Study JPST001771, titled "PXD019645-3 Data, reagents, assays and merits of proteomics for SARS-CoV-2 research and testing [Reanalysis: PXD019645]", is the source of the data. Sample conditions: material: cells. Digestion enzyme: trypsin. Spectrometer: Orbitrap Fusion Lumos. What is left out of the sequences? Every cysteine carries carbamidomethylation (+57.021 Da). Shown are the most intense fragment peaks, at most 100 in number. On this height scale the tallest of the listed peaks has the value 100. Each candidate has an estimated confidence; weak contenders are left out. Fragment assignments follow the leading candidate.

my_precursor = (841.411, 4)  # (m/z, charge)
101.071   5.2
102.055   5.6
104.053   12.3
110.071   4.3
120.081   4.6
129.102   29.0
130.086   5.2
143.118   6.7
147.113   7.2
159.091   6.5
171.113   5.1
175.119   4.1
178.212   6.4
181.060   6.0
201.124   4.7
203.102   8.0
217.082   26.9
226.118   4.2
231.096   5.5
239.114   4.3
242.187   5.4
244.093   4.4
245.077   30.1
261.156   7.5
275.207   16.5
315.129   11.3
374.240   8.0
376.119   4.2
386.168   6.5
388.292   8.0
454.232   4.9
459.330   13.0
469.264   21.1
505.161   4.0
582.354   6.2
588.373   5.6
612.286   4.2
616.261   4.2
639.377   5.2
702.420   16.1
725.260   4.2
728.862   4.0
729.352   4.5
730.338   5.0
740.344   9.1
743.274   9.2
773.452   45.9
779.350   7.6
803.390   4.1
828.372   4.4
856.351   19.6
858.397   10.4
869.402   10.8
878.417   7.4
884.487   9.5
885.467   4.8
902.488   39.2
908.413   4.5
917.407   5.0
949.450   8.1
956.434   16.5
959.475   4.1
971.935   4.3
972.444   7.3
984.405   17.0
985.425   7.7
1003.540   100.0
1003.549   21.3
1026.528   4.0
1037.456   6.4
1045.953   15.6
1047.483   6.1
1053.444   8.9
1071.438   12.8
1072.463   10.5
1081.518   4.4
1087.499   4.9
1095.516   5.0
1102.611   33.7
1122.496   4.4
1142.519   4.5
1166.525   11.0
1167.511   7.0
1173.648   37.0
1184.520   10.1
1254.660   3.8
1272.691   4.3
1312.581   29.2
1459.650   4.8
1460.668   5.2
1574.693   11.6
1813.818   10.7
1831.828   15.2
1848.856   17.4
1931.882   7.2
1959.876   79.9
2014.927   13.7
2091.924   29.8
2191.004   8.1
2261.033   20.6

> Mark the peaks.
  101.07 imm(Q)
  102.06 imm(E)
  104.05 imm(M)
  110.07 imm(H)
  120.08 imm(F)
  129.10 y1-H2O+
  130.09 y1-NH3+
  143.12 internal VA-CO
  147.11 y1+
  171.11 internal VA
  201.12 internal SL
  203.10 internal ET-CO
  217.08 a2+
  231.10 internal ET
  239.11 internal TH
  242.19 internal LK
  244.09 internal NE
  245.08 b2+
  275.21 y2+
  315.13 internal EAN
  376.12 b3+
  386.17 internal ANEA
  388.29 y3+
  459.33 y4+
  505.16 b4+
  588.37 y5+
  702.42 y6+
  725.26 b6-H2O+
  730.34 b12++
  743.27 b6+
  773.45 y7+
  856.35 b7+
  884.49 y8-H2O+
  885.47 y8-NH3+
  902.49 y8+
  971.94 b16-NH3++
  972.44 b16-NH3++ isotope
  984.41 b8+
  1003.54 y9+
  1037.46 b17-NH3++
  1045.95 b17++
  1053.44 b9-H2O+
  1071.44 b9+
  1095.52 b18++
  1102.61 y10+
  1122.50 b19-NH3++
  1166.53 b10-H2O+
  1167.51 b10-NH3+
  1173.65 y11+
  1184.52 b10+
  1312.58 b11+
  1459.65 b12+
  1574.69 b13+
  1813.82 b15-H2O+
  1831.83 b15+
  1931.88 a16+
  1959.88 b16+
  2261.03 b19+

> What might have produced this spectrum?
1. DEMETHLQSLQFDKEQMVAVTEANEALKK, probability 0.99

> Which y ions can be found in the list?
y1, y2, y3, y4, y5, y6, y7, y8, y9, y10 and y11.